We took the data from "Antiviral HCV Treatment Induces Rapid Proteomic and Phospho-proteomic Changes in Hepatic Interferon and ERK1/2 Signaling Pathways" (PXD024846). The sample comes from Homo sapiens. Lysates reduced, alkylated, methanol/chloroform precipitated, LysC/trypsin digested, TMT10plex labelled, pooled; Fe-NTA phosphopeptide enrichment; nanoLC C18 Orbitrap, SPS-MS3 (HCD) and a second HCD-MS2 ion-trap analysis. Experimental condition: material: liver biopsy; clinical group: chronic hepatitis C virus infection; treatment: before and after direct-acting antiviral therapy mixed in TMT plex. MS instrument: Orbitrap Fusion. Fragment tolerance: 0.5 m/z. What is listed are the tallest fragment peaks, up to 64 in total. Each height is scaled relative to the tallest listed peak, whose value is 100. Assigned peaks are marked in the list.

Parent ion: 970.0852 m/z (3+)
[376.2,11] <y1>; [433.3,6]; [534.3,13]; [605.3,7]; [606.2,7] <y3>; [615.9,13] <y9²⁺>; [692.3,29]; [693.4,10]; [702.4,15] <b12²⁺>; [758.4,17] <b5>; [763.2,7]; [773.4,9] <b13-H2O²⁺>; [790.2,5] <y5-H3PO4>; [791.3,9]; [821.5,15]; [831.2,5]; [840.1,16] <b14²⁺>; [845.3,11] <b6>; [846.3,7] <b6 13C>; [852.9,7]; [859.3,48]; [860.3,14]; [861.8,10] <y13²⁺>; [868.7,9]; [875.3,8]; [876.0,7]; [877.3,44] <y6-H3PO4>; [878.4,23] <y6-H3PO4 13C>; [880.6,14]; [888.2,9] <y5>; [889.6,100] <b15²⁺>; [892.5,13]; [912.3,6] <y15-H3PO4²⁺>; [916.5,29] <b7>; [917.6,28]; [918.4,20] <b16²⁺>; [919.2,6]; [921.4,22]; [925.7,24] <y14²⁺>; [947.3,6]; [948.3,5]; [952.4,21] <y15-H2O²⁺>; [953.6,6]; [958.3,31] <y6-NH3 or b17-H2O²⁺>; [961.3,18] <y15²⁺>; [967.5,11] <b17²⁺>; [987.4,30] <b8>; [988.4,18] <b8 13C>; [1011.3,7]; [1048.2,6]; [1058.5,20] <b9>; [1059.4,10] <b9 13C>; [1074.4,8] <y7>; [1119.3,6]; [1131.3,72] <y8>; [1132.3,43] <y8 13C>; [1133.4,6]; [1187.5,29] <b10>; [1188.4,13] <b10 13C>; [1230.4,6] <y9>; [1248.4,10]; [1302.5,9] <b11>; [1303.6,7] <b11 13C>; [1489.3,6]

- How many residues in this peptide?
  Number of residues: 23.

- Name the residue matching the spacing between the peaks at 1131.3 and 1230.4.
  The residue mass of valine (V) is 99.1, which matches the gap of 99.1.

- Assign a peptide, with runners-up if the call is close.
  [TMT6plex]-EEQAASAAAEDTC[Carbamidomethyl]DVGVSS[Phospho]DDDK[TMT6plex], 90% or [TMT6plex]-EEQAASAAAEDTC[Carbamidomethyl]DVGVS[Phospho]SDDDK[TMT6plex], 5%
The doubt is over which residue is modified.

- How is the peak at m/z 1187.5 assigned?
  m/z 1187.5 is b10: the first 10 residues (EEQAASAAAE), charge 1+.